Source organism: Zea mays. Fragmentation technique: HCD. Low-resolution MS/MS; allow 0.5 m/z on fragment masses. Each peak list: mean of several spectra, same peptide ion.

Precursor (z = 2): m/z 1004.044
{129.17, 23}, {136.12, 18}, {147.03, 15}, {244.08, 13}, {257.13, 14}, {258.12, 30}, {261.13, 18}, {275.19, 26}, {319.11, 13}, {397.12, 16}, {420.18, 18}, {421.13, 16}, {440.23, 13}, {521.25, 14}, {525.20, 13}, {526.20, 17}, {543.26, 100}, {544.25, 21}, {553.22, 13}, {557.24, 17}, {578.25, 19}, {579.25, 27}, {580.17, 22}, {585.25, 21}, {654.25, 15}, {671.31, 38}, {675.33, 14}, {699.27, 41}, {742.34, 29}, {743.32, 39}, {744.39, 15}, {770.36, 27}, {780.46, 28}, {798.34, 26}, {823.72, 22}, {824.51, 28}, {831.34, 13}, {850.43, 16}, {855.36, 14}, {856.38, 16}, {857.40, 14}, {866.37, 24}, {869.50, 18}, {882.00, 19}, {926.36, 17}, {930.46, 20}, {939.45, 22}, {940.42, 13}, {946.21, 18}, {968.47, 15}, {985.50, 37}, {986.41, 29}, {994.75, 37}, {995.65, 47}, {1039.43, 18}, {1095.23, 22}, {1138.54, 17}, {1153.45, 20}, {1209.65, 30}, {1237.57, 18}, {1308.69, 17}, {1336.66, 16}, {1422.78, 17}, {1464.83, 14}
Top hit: SMTQHNVGALVVVKPGQNK
Posterior probability: 99%
Other candidates: none
Modifications: none
Theoretical neutral mass: 2006.0731 Da
Bond coverage: 12 of 18
Assignments:
y5 543.26
b6 699.27
y6 671.31
precursor-H2O++ 994.75
y12 1209.65
y15++ or b7-H2O 780.46
y7 or a7 770.36
b7 798.34
y1-H2O 129.17
b5 585.25
y5 M+1 544.25
a4 420.18
y8 869.50
b10 1039.43
b12 1237.57
y2 261.13
y14 1422.78
y13 1308.69
y5-NH3 526.20
a5 557.24
b11 1138.54
b9 926.36
b13 1336.66
y1 147.03
y9 968.47
b14 1464.83
b8 855.36
y5-H2O 525.20
y2-NH3 244.08